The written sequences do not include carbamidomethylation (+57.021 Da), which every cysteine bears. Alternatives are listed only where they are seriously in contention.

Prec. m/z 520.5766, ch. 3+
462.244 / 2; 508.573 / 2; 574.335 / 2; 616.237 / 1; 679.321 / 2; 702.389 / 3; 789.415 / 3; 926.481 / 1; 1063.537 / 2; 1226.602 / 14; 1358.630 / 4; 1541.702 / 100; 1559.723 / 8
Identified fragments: y10 1226.602 | p 1559.723 | y7 789.415 | y6 702.389 | y9 1063.537 | y5 574.335 | b4-18 616.237 | y8 926.481
First choice: WM[Oxidation]YHHSQLQGTR [moderate, 80%] / W[Oxidation]MYHHSQLQGTR [very weak, 15%]
The doubt is over which residue is modified.
Neutral mass: 1558.708 Da

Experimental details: Sample from Mus musculus. Recorded for this sample: material: kidney. Digested with trypsin. Spectra were acquired on timsTOF Pro. Processing: isotope clusters collapsed and converted to charge 1; other peaks left as measured.